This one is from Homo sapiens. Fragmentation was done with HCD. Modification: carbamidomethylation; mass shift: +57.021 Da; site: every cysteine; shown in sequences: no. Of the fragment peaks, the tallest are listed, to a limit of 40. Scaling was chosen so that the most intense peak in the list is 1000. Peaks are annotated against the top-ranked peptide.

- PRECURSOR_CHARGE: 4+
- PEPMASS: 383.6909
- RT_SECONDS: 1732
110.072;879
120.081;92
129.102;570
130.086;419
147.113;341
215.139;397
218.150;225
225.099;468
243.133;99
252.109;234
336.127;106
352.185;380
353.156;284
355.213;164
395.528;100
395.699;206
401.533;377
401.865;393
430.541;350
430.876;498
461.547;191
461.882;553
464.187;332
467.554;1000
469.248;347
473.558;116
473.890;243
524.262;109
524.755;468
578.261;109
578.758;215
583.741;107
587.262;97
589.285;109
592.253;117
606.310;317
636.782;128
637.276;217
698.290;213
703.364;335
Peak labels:
110.072,imm(H)
129.102,y1-H2O
430.876,y11^3 M+1
524.755,y9-NH3^2
225.099,int SH
130.086,y1-NH3
215.139,a2
401.865,y10^3 M+1
352.185,y6^2
401.533,y10^3
430.541,y11^3
469.248,y4
147.113,y1
703.364,y6
606.310,y5
353.156,int SHQ
252.109,int HN
218.150,y2
395.699,y7^2
355.213,y3
473.558,y12^3
578.261,b5-NH3
589.285,y5-NH3
524.262,y9-H2O^2
243.133,b2
120.081,imm(F)
Proposed peptide: LESHQFSPHNHAK
Estimated probability: 0.99
Modifications: none
Elemental formula: C67H98N22O20
Precursor mass error: +1.1 ppm
Bond coverage: 10 of 12
Order taken from the database: H4-F6